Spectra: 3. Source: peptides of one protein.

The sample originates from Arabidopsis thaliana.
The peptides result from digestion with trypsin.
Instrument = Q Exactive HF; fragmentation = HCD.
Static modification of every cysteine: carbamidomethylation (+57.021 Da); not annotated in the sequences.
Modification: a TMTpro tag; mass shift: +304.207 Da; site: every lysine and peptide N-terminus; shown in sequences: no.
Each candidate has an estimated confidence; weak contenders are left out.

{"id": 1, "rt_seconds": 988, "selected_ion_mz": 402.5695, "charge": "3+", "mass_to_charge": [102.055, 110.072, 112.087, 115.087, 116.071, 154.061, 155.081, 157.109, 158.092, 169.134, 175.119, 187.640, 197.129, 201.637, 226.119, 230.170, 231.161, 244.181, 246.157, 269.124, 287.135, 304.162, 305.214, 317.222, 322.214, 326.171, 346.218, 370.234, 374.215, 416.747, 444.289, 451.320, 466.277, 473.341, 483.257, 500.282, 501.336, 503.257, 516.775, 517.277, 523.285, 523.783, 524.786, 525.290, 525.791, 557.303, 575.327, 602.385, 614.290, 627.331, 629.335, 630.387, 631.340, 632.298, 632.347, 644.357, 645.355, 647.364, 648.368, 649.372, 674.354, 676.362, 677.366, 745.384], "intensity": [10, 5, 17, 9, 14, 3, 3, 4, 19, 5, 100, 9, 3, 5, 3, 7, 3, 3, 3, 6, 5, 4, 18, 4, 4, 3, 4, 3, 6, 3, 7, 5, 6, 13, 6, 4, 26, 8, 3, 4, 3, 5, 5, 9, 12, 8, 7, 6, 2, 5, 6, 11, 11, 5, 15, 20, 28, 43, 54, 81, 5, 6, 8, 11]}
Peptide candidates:
  RLEEQAR, 99%
Peaks accounted for:
175.119	y1
246.157	y2
374.215	y3
503.257	y4
632.298	y5
745.384	y6
231.161	b1++
416.747	b4++
157.109	y1-H2O
158.092	y1-NH3
614.290	y5-H2O
102.055	imm(E)
112.087	imm(R-NH3)
305.214	tag ion

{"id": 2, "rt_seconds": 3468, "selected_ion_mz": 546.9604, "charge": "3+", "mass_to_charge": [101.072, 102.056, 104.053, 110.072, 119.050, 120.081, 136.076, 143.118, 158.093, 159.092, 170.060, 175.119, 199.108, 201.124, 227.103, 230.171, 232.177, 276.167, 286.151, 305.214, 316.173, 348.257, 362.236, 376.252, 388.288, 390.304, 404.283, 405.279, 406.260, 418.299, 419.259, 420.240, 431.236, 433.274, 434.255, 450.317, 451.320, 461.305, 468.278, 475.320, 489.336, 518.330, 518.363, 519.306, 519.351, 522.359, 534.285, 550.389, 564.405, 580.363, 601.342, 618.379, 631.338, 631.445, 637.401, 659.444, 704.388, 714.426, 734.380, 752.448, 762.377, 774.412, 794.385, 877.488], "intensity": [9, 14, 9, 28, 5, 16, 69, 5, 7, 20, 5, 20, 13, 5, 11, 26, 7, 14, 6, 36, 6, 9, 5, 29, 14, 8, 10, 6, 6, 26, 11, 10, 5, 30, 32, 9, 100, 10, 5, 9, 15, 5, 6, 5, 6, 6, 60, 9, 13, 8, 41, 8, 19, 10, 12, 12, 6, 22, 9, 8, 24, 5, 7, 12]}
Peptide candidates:
  NDPMYLGLQQR, 99%
Peaks accounted for:
175.119	y1
431.236	y3
601.342	y5
714.426	y6
877.488	y7
419.259	b1
534.285	b2
631.338	b3
762.377	b4
158.093	y1-NH3
286.151	y2-NH3
734.380	a4
101.072	imm(Q)
104.053	imm(M)
136.076	imm(Y)
305.214	tag ion

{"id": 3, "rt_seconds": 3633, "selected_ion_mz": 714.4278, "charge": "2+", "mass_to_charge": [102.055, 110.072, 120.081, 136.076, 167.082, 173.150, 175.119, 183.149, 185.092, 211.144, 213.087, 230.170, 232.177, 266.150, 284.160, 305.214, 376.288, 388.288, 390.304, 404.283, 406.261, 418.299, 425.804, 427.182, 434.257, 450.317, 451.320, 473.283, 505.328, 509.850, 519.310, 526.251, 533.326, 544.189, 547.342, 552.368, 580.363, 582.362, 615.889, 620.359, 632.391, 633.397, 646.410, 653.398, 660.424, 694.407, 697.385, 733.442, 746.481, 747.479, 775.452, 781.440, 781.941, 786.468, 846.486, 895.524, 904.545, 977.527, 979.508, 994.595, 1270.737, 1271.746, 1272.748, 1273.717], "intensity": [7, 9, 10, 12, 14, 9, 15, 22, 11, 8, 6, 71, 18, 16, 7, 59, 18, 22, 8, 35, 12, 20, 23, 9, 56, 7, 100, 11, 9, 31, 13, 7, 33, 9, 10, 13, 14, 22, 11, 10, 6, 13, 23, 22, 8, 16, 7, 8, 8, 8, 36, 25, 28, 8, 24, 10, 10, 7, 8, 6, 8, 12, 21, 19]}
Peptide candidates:
  EVLEAMK, 99%
Peaks accounted for:
451.320	y1
582.362	y2
653.398	y3
895.524	y5
994.595	y6
434.257	b1
533.326	b2
646.410	b3
775.452	b4
846.486	b5
977.527	b6
406.261	a1
505.328	a2
102.055	imm(E)
305.214	tag ion
Likely also present: VDTLMDK (2+, m/z 715.41): b2 519.310, b3 620.359, y3 697.385, b4 733.442, b6 979.508

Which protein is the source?
NAD-dependent malic enzyme 1, mitochondrial (NAD-ME1, Q9SIU0).

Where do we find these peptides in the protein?
RLEEQAR (95-101), NDPMYLGLQQR (245-255), EVLEAMK (444-450).

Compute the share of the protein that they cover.
25 of 623 residues (4%).